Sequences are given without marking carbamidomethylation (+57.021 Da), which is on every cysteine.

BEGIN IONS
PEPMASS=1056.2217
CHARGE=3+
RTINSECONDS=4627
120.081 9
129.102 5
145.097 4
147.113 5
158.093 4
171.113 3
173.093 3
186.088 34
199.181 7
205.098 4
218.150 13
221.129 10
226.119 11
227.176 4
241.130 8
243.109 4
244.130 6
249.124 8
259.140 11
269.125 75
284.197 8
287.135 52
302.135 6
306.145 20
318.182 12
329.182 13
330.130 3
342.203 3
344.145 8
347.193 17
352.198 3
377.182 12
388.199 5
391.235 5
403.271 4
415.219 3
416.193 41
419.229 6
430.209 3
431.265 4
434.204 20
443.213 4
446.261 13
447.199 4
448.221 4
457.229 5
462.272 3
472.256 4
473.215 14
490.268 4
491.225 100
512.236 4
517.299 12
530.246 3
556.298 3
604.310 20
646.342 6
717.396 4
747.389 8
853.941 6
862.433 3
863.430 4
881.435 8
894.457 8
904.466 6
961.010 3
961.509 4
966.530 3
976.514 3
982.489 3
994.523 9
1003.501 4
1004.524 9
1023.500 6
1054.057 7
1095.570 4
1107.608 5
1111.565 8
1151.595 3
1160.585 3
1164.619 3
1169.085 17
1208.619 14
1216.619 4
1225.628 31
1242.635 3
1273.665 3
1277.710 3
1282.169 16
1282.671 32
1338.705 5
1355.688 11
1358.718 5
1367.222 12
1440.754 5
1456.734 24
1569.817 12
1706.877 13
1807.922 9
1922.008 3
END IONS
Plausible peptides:
- [Carbamyl]-AATFGLILDDVSLTHLTFGKEFTEAVEAK (confidence 99%)
Molecular formula: C144H224N34O46; Error: +6.3 ppm; Intensity explained: 88%; From protein: Prohibitin 1 (PHB1, P35232); Location: 158-186; Precursor neutral mass: 3165.643 Da; Residues whose order the peaks leave open: A1-A2
Ions assigned: 491.225 [b5] | 269.125 [b3-H2O] | 287.135 [b3] | 416.193 [b4-H2O] | 186.088 [b2] | 1282.671 [y23^2+ isotope] | 1225.628 [y22^2+] | 1456.734 [y13] | 434.204 [b4] | 306.145 [int TFG] | 604.310 [b6] | 1169.085 [y21^2+] | 347.193 [y3] | 1282.169 [y23^2+] | 473.215 [b5-H2O] | 1208.619 [y11] | 446.261 [y4] | 218.150 [y2] | 329.182 [y3-H2O] | 1706.877 [y15] | 517.299 [y5] | 318.182 [int FGL] | 377.182 [int ATFG] | 1367.222 [y25^2+] | 1569.817 [y14] | 1355.688 [y12] | 259.140 [a3] | 221.129 [int TF-CO] | 120.081 [imm. F] | 1004.524 [y18^2+] | 1807.922 [y16] | 994.523 [y27^3+] | 284.197 [int GLI] | 344.145 [int LDD] | 894.457 [y8] | 1111.565 [y20^2+] | 249.124 [int TF] | 747.389 [y7] | 1054.057 [y19^2+] | 199.181 [int LI-CO] | 1023.500 [y9] | 302.135 [int DVS] | 419.229 [int TFGL] | 904.466 [y16^2+] | 853.941 [y15^2+] | 646.342 [y6] | 457.229 [int ILDD] | 1338.705 [y24^2+] | 147.113 [y1] | 129.102 [y1-H2O] | 1358.718 [y25-NH3^2+] | 1440.754 [y26^2+] | 961.509 [y17^2+ isotope] | 145.097 [int AT-CO] | 431.265 [int FGLI] | 158.093 [a2] | 443.213 [int LDDV] | 227.176 [int LI] | 1216.619 [y22-H2O^2+] | 717.396 [b7] | 205.098 [int FG] | 1151.595 [y10] | 352.198 [int LTH] | 415.219 [int DVSL] | 1273.665 [y23-NH3^2+] | 171.113 [int GL] | 330.130 [int DDV] | 961.010 [y17^2+] | 342.203 [int ILD] | 173.093 [int AT]

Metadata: Sample origin: Homo sapiens. The sample: clinical group: histologically normal; time: adult; material: natural killer cells; extract: basic reversed-phase peptide fractionation; method: basic reversed-phase fractionation, LTQ Orbitrap Elite; fraction: 13. The proteins were cleaved with trypsin. The data were collected using HCD fragmentation.